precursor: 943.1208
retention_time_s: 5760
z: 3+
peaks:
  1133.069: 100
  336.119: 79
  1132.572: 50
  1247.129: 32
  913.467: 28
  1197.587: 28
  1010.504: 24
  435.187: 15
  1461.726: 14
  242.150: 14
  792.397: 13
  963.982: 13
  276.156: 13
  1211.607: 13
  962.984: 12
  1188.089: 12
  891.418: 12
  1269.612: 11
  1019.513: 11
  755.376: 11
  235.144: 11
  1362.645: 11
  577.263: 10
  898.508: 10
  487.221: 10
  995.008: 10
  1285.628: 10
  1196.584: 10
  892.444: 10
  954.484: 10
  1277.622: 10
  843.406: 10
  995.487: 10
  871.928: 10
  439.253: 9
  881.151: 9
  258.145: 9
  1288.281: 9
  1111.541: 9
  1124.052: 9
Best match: (+43.01)-EYVEPELHINDLWRVWQWDEK - 0.90
Precursor mass error: +0.1 ppm; Bonds covered: 7 of 20; Source protein: Transcription elongation factor SPT6 (SUPT6H, Q7KZ85); Order not shown by the fragments: E1-Y2, P5-E6, H8-Q17, W18-D19, E20-K21
Annotation: y2 276.16, y4 577.26, y14(2+) 962.98, y15(2+) 1019.51, y17(2+) 1132.57, b2 336.12, b3 435.19, y2-H2O 258.15, y7-NH3(2+) 487.22, y15-H2O(2+) 1010.50, y17-NH3(2+) 1124.05, y18-H2O(2+) 1188.09, y17(2+) isotope 1133.07

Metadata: The sample under study is from Homo sapiens. Conditions of this sample: strain: U2OS; treatment: untreated; time: 0 h; extract: His10-SUMO-2 conjugate purification (denaturing). Proteins were proteolysed with trypsin. Method used for fragmentation: HCD.